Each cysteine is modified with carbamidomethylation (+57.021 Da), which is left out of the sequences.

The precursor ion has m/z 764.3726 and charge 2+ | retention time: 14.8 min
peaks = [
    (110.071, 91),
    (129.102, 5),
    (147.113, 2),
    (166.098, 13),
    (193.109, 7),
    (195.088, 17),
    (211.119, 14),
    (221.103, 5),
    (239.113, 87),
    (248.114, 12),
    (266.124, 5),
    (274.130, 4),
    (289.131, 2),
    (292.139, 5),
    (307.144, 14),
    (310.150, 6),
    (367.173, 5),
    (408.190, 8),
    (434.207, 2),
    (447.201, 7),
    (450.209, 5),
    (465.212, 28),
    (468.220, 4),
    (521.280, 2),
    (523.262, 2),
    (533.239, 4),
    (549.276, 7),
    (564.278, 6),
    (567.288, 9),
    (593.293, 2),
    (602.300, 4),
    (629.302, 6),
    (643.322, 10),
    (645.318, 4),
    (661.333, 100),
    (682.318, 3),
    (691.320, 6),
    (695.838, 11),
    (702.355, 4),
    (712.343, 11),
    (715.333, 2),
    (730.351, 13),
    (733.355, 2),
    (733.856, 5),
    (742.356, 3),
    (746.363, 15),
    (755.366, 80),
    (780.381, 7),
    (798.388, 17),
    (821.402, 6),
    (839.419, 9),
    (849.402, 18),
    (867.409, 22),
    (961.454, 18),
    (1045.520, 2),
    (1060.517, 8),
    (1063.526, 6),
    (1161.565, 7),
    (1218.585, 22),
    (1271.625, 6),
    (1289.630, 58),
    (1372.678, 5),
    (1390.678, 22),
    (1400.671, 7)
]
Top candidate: HTAGTVYHPVGTCK [0.99]
PTMs: only the fixed ones | Elemental formula: C66H102N20O20S | Organism: Nasonia vitripennis | Neutral mass: 1526.731 Da | Residues whose order the peaks leave open: none
Peak labels:
ion	m/z
y1	147.113
y2	307.144
y3	408.190
y4	465.212
y5	564.278
y6	661.333
y7	798.388
y8	961.454
y9	1060.517
y10	1161.565
y11	1218.585
y12	1289.630
y12²⁺	645.318
y13	1390.678
y13²⁺	695.838
b2	239.113
b3	310.150
b4	367.173
b5	468.220
b6	567.288
b7	730.351
b8	867.409
b8²⁺	434.207
b10	1063.526
b13²⁺	691.320
y1-H2O	129.102
y2-H2O	289.131
y4-H2O	447.201
y6-H2O	643.322
y7-H2O	780.381
y12-H2O	1271.625
y13-H2O	1372.678
b2-H2O	221.103
b3-H2O	292.139
b5-H2O	450.209
b6-H2O	549.276
b7-H2O	712.343
b8-H2O	849.402
b10-H2O	1045.520
b10-H2O²⁺	523.262
b12-H2O²⁺	602.300
b13-H2O²⁺	682.318
a2	211.119
a7	702.355
a8	839.419
prec-H2O²⁺	755.366
imm H	110.071

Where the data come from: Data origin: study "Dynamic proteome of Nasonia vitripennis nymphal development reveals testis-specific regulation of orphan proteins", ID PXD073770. Source organism: Nasonia vitripennis. Cleaved with trypsin. MS instrument: Q Exactive HF.